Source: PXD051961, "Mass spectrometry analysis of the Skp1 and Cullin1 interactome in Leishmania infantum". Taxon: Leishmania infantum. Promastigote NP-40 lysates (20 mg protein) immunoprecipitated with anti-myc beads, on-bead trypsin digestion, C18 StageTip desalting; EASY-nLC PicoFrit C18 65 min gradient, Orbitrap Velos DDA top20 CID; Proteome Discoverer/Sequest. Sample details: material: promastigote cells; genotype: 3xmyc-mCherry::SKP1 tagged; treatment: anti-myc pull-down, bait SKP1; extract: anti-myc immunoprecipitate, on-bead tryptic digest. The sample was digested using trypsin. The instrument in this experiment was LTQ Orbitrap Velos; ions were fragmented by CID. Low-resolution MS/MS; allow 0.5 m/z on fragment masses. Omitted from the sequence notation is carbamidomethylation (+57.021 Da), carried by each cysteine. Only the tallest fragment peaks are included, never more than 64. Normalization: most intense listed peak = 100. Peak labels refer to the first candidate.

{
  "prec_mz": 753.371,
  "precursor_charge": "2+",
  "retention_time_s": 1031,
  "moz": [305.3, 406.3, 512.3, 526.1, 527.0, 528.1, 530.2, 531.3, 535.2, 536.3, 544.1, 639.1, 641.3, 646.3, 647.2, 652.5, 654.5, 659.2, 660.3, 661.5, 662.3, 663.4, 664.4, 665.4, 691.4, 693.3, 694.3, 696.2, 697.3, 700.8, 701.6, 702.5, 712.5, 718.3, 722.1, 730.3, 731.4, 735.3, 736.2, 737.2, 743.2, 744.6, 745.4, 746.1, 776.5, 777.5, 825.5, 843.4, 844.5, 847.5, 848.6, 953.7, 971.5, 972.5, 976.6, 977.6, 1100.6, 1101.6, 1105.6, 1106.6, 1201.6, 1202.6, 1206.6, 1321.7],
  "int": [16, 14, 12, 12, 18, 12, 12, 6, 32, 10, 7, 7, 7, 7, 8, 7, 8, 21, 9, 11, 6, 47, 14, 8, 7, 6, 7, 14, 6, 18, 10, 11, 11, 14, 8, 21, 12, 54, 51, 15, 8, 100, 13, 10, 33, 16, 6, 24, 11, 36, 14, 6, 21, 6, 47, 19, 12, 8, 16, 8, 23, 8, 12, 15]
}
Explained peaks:
305.3 y3
406.3 y4
512.3 b5-H2O
530.2 b5
531.3 b5 M+1
535.2 y5
536.3 y5 M+1
641.3 b6-H2O
646.3 y6-NH3
652.5 y12-H2O++
659.2 b6
660.3 b6 M+1
661.5 y12++
663.4 y6
664.4 y6 M+1
730.3 b7
731.4 b7 M+1
744.6 precursor-H2O++
776.5 y7
777.5 y7 M+1
825.5 b8-H2O
843.4 b8
844.5 b8 M+1
847.5 y8
848.6 y8 M+1
953.7 b9-H2O
971.5 b9
972.5 b9 M+1
976.6 y9
977.6 y9 M+1
1100.6 b10
1101.6 b10 M+1
1105.6 y10
1106.6 y10 M+1
1201.6 b11
1202.6 b11 M+1
1206.6 y11
1321.7 y12
Sequence: LADTEEALQETSAK
Confidence: firm, 99%
Elemental formula: C62H104N16O27
Intensity explained: 67%
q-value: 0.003
From protein: Putative kinesin (LINJ_16_1550, A4HX43)
Species: Leishmania infantum
Order taken from the database: L1-A2, S12-K14